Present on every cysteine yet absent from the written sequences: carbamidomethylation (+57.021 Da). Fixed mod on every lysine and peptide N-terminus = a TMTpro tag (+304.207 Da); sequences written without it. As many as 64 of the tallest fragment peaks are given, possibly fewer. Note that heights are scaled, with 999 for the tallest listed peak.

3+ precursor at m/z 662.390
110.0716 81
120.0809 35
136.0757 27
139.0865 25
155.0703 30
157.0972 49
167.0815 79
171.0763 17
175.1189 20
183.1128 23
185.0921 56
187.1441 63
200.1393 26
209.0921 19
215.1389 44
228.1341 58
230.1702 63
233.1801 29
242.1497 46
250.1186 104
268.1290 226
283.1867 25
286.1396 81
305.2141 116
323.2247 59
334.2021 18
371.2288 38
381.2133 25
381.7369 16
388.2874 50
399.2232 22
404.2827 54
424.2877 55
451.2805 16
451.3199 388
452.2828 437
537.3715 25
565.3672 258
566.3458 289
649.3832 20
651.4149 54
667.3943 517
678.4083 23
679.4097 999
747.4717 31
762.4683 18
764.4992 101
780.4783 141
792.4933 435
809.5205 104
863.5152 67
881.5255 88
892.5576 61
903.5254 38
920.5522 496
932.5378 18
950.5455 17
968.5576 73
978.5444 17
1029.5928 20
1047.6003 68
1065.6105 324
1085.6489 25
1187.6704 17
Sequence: FINLQPSTLTDK [very high]
Mods: only the fixed ones | Intensity explained: 86% | Protein: Outer mitochondrial transmembrane helix translocase (ATAD1, A0A9F2KU44) | Location: 29-40 | Protein's organism: Python bivittatus
Identified fragments:
120.0809 imm. F
157.0972 internal-PS-28
167.0815 internal-PS-18
185.0921 internal-PS
187.1441 internal-TL-28
200.1393 internal-IN-28
215.1389 internal-TL
228.1341 internal-IN
242.1497 internal-LQ
268.1290 internal-PST-18
286.1396 internal-PST
305.2141 whole tag
334.2021 y3^2+
381.7369 y4-18^2+
399.2232 internal-PSTL
424.2877 a1
451.3199 y1
452.2828 b1
537.3715 a2
565.3672 b2
566.3458 y2
649.3832 y3-18
651.4149 a3
667.3943 y3
679.4097 b3
762.4683 y4-18
764.4992 a4
780.4783 y4
792.4933 b4
863.5152 y5-18
881.5255 y5
892.5576 a5
903.5254 b5-17
920.5522 b5
950.5455 y6-18
968.5576 y6
1047.6003 y7-18
1065.6105 y7
1187.6704 b8-18

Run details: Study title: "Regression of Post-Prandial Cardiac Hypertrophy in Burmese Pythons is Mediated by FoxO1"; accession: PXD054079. Material from Python bivittatus was analysed. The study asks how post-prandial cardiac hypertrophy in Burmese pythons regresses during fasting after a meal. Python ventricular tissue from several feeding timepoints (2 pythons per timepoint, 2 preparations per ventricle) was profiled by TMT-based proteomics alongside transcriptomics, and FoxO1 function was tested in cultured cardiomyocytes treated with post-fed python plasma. Conditions of this sample: material: heart ventricle tissue; mixed: pooled feeding timepoints (TMT multiplex). The sample was digested using trypsin. Data were collected on Q Exactive HF-X. Processing: isotope clusters collapsed and converted to charge 1; other peaks left as measured.